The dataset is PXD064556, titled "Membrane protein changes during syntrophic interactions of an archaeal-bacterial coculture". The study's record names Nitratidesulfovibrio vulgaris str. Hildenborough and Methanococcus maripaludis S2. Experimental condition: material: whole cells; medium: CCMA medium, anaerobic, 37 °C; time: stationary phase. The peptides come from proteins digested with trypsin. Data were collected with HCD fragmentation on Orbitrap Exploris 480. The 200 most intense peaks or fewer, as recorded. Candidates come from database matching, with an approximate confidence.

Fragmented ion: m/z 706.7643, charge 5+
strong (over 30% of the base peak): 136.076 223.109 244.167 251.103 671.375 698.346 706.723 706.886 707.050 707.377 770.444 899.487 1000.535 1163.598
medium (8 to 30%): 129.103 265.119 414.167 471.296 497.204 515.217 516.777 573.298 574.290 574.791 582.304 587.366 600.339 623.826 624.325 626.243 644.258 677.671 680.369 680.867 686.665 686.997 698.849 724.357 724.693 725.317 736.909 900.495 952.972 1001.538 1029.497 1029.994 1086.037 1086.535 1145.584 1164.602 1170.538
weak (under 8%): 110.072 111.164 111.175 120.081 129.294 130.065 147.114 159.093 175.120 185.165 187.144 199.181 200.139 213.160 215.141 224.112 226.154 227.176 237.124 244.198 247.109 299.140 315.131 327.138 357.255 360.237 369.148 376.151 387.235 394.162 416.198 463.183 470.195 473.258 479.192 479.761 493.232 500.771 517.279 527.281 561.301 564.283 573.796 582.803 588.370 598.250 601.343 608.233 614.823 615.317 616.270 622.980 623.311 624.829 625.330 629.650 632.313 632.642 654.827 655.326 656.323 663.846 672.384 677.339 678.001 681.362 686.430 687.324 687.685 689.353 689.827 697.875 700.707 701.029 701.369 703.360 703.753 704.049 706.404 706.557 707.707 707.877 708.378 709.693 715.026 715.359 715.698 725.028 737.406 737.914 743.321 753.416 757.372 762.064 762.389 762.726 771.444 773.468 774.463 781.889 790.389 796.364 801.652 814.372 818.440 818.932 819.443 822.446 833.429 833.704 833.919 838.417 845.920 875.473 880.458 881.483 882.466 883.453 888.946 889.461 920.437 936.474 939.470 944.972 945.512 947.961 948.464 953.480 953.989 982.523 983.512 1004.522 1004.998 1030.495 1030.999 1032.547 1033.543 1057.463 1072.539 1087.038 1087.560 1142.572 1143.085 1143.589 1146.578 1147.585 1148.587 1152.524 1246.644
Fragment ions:
  110.072 H immonium
  136.076 Y immonium
  159.093 W immonium
  175.120 y1
  200.139 b2
  360.237 y3
  387.235 y7(2+)
  473.258 y9(2+)
  479.192 int(WEY)
  479.761 b8(2+)
  516.777 y10(2+)
  517.279 y10(2+) iso1
  561.301 b9(2+)
  574.290 y11(2+)
  574.791 y11(2+) iso1
  587.366 y5
  588.370 y5 iso1
  614.823 y12-H2O(2+)
  615.317 y12-NH3(2+)
  623.826 y12(2+)
  624.325 y12(2+) iso1
  624.829 y12(2+) iso2
  625.330 y12(2+) iso3
  632.313 b15(3+)
  632.642 b15(3+) iso1
  680.369 y13(2+)
  680.867 y13(2+) iso1
  686.430 y6
  686.665 b16(3+)
  686.997 b16(3+) iso1
  689.353 y18(3+)
  703.360 p-NH3(5+)
  724.357 b17(3+)
  724.693 b17(3+) iso1
  725.028 b17(3+) iso2
  736.909 y14(2+)
  737.406 y14(2+) iso1
  737.914 y14(2+) iso2
  762.064 b18(3+)
  773.468 y7
  781.889 b13-NH3(2+)
  790.389 b13(2+)
  818.440 y15(2+)
  833.429 b20(3+)
  883.453 b14(2+)
  945.512 y9
  947.961 b15(2+)
  948.464 b15(2+) iso1
  1029.497 b16(2+)
  1029.994 b16(2+) iso1
  1030.495 b16(2+) iso2
  1030.999 b16(2+) iso3
  1032.547 y10
  1033.543 y10 iso1
  1086.037 b17(2+)
  1086.535 b17(2+) iso1
  1087.038 b17(2+) iso2
  1142.572 b18(2+)
  1147.585 y11
  1148.587 y11 iso1
  1246.644 y12
Suggested sequence: AKEHLELHYNTKDWEYIIVDSGDSVNIGKR (toss-up); alternatively AKEHLELHYNTKDWEYILVDSGDSVNIGKR (toss-up)
Precursor neutral mass: 3528.785 Da
Further peaks fit a co-eluting peptide: SYYTEVAENLPK, 2+, precursor 707.36. Ions: y1 147.114, y2 244.167, b2 251.103, b3 414.167, y4 471.296, b4 515.217, y5 600.339, b5 644.258, y6 671.375, y7 770.444, y8 899.487, y9 1000.535, y10 1163.598, b10 1170.538